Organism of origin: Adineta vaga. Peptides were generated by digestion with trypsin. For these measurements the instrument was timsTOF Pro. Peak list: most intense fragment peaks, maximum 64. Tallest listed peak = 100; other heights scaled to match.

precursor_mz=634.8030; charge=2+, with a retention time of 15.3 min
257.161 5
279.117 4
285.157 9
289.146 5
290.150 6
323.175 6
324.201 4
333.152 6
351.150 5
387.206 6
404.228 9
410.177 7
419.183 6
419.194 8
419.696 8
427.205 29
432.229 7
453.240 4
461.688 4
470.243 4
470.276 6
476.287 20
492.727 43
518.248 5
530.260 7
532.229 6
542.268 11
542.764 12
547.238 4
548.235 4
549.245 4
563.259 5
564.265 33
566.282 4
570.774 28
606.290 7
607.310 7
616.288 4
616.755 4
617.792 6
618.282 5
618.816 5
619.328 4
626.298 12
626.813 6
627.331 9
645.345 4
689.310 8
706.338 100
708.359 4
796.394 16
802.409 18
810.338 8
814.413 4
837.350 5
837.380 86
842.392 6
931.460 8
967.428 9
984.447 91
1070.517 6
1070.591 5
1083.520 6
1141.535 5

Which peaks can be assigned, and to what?
290.15 is y(2); 427.21 is y(3); 564.27 is y(4); 706.34 is y(6); 837.38 is y(7); 419.19 is y(7)^2; 984.45 is y(8); 492.73 is y(8)^2; 1083.52 is y(9); 542.27 is y(9)^2; 570.77 is y(10)^2; 606.29 is y(11)^2; 285.16 is b(4); 432.23 is b(5); 563.26 is b(6); 842.39 is b(9); 410.18 is y(3)-NH3; 547.24 is y(4)-NH3; 618.28 is y(5)-NH3; 689.31 is y(6)-NH3; 967.43 is y(8)-NH3; 616.29 is b(7)-H2O; 257.16 is a(4); 404.23 is a(5); 626.30 is precursor-NH3^2; 279.12 is FM internal; 419.70 is y(7)^2+i

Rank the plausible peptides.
{"GAGVFMAAHHDR": 0.99}

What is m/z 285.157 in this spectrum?
Identity of m/z 285.157: b(4) - the first 4 residues (GAGV), charge 1+.

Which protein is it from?
Ubiquitin-like domain-containing protein (EDS130_LOCUS23479, A0A816HNG2, Adineta ricciae), residues 127 to 138; number of other genes with the same peptide: 7.

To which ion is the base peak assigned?
The identity of the m/z 706.338 peak is y(6): the last 6 residues (AAHHDR), charge 1+.